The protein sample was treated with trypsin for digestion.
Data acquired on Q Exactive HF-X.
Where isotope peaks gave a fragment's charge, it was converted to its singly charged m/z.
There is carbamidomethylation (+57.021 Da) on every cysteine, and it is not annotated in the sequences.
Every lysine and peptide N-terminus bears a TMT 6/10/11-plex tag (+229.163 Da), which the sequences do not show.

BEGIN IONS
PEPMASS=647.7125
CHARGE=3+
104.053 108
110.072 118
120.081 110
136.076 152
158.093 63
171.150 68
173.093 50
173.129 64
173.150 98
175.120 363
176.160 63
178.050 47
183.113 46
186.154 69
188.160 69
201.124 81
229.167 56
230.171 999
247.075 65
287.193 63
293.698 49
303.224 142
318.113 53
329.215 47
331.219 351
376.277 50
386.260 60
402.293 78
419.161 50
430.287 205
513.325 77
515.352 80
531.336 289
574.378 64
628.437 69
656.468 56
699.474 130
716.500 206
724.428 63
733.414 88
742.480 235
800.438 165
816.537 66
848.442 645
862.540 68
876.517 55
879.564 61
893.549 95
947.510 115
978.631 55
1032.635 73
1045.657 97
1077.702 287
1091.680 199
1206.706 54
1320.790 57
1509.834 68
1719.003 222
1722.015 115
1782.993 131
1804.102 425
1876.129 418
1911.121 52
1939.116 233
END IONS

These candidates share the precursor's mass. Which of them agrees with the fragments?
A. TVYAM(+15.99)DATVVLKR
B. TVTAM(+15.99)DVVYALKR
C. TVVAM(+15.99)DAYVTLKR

Select B (TVTAM(+15.99)DVVYALKR). Matched ions (b and y): 3 for A, 8 for B and 3 for C.

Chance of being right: 0.99
Annotation:
- y1, 175.120
- y4, 716.500
- y5, 879.564
- y6, 978.631
- y7, 1077.702
- b1, 331.219
- b2, 430.287
- b3, 531.336
- y1-NH3, 158.093
- y2-NH3, 515.352
- y3-NH3, 628.437
- y4-NH3, 699.474
- y5-NH3, 862.540
- b3-H2O, 513.325
- b6-CH4SO, 800.438
- a1, 303.224
- a2, 402.293
- Imm-M, 104.053
- Imm-Y, 136.076
- tag ion, 230.171